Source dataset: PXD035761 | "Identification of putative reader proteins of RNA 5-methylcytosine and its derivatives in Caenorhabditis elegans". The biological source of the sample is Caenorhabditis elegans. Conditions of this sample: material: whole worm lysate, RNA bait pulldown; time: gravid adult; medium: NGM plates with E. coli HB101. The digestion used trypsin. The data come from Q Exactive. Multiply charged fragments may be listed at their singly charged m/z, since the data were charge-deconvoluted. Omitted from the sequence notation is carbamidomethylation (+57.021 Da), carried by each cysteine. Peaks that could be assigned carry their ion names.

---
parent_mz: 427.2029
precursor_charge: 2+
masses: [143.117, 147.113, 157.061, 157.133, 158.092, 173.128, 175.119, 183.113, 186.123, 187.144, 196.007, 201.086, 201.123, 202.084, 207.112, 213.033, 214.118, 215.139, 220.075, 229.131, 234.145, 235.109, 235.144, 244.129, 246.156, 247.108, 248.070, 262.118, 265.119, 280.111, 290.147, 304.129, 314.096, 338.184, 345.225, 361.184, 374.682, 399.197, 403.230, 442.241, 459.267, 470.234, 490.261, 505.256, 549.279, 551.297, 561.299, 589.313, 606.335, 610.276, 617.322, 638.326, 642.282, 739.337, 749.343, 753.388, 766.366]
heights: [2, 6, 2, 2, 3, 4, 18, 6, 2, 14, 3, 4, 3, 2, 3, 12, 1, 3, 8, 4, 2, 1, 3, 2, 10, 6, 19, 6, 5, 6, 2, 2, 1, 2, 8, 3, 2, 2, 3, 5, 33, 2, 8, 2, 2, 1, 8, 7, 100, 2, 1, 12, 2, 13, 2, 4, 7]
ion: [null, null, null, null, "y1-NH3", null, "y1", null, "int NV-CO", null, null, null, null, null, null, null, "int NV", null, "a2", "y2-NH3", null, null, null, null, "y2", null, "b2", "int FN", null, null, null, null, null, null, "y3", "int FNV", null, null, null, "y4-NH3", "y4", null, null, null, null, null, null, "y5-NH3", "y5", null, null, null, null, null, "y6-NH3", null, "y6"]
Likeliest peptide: SCFNVAR 0.99
Modifications: only the fixed ones | Formula: C35H56N12O11S | Calculated monoisotopic mass: 852.3912 Da | Matched intensity: 59% | Backbone bonds with an ion: 6 of 6 | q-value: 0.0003 | Protein: DUF4806 domain-containing protein (C28C12.12, Q95QT5) | Residues: 325-331 | Protein's organism: Caenorhabditis elegans | Precursor neutral mass: 852.391 Da | Order taken from the database: none